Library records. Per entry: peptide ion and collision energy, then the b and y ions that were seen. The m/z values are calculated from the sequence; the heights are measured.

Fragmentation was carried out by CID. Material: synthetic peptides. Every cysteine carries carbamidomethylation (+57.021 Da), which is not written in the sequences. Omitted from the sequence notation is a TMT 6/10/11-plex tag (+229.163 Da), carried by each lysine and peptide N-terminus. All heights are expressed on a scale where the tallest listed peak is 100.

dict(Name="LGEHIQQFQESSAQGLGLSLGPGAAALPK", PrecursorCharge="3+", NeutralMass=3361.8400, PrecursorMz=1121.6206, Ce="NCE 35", mzs=np.array([376.276, 400.276, 473.328, 477.303, 505.813, 518.293, 529.318, 562.355, 586.413, 591.827, 605.871, 655.856, 657.450, 666.377, 690.924, 720.378, 728.487, 747.466, 763.894, 775.977, 779.461, 799.524, 807.410, 840.006, 842.928, 856.545, 875.525, 906.958, 907.520, 919.041, 935.468, 953.598, 962.557, 992.010, 1010.620, 1020.521, 1027.078, 1035.578, 1077.063, 1091.107, 1164.642, 1177.121, 1182.647, 1205.632, 1210.736, 1228.671, 1254.158, 1282.669, 1292.700, 1310.705, 1318.188, 1323.820, 1349.242, 1353.706, 1380.841, 1389.225, 1417.772, 1439.748, 1445.767, 1482.293, 1493.925, 1510.804, 1526.780, 1550.947, 1613.812, 1684.849, 1812.908, 1983.013]), intensities=np.array([19, 2, 91, 5, 5, 2, 7, 2, 16, 2, 5, 9, 23, 12, 5, 14, 26, 7, 9, 7, 14, 16, 7, 9, 7, 9, 7, 23, 30, 5, 51, 74, 5, 56, 100, 53, 7, 21, 53, 58, 5, 26, 21, 91, 42, 7, 5, 14, 7, 16, 37, 9, 5, 28, 21, 44, 7, 16, 77, 2, 7, 5, 5, 7, 5, 9, 9, 5]), label=["y1", "b2", "y2", "y8(2+)", "y9(2+)", "b7(2+)", "b3", "y10(2+)", "y3", "b8(2+)", "y11(2+)", "b9(2+)", "y4", "b4", "y13(2+)", "b10(2+)", "y5", "y14(2+)", "b11(2+)", "y15(2+)", "b5", "y6", "b12(2+)", "y16(2+)", "b13(2+)", "y7", "y17(2+)", "b14(2+)", "b6", "y18(2+)", "b15(2+)", "y8", "y19(2+)", "b16(2+)", "y9", "b17(2+)", "y20(2+)", "b7", "b18(2+)", "y21(2+)", "y22(2+)", "b20(2+)", "b8", "b21(2+)", "y11", "y23(2+)", "b22(2+)", "b23(2+)", "y24(2+)", "b9", "b24(2+)", "y12", "y25(2+)", "b25(2+)", "y13", "b26(2+)", "y26(2+)", "b10", "b27(2+)", "y27(2+)", "y14", "y28(2+)", "b11", "y15", "b12", "b13", "b14", "b16"])

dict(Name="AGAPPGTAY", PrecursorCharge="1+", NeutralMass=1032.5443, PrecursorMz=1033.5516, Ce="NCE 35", mzs=np.array([301.207, 358.229, 429.266, 508.240, 526.319, 605.293, 676.330, 680.393, 733.352, 781.441, 852.478]), intensities=np.array([2, 7, 27, 5, 5, 100, 2, 4, 2, 16, 24]), label=["b1", "b2", "b3", "y5", "b4", "y6", "y7", "b6", "y8", "b7", "b8"])

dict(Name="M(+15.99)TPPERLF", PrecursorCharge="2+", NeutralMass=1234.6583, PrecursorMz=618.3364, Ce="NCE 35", mzs=np.array([279.170, 282.661, 331.187, 377.206, 379.713, 430.237, 435.271, 478.253, 479.255, 535.797, 564.314, 575.306, 661.367, 672.359, 758.420, 801.401, 859.467, 1070.587]), intensities=np.array([8, 1, 1, 18, 3, 4, 44, 45, 100, 94, 54, 5, 5, 3, 68, 23, 33, 2]), label=["y2", "y4(2+)", "y5(2+)", "b1", "y6(2+)", "y7(2+)", "y3", "b2", "b6(2+)", "b7(2+)", "y4", "b3", "y5", "b4", "y6", "b5", "y7", "b7"])